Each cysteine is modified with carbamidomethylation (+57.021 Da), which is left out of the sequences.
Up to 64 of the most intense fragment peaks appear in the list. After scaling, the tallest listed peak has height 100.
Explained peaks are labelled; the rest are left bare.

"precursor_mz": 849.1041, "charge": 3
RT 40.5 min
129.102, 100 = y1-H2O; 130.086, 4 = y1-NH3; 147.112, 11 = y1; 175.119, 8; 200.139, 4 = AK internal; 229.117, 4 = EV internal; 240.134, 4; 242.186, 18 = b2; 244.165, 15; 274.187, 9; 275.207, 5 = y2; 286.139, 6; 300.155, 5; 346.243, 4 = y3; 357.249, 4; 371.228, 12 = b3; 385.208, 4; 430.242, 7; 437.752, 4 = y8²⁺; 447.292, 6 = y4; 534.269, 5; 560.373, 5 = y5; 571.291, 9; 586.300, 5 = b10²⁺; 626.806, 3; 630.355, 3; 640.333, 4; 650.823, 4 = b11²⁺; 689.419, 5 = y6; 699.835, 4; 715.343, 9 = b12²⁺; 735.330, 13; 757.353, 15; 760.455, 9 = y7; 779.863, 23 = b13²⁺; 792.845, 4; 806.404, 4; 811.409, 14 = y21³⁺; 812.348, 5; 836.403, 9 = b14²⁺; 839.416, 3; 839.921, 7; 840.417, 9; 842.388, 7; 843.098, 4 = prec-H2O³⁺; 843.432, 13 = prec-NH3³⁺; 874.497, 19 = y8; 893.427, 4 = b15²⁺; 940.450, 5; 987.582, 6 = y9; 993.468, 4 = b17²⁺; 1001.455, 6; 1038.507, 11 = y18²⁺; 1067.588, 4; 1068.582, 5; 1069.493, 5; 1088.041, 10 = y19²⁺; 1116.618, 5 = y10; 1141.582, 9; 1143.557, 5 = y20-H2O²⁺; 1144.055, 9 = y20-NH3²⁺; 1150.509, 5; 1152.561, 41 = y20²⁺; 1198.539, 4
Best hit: IKEVTERAEDEEEINAELTAKK
Match probability: 0.99
Next best: nothing close
Modified residues: none | Neutral mass: 2544.290 Da

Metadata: This one is from Homo sapiens. The enzyme used for digestion was trypsin. Ion dissociation was performed by HCD.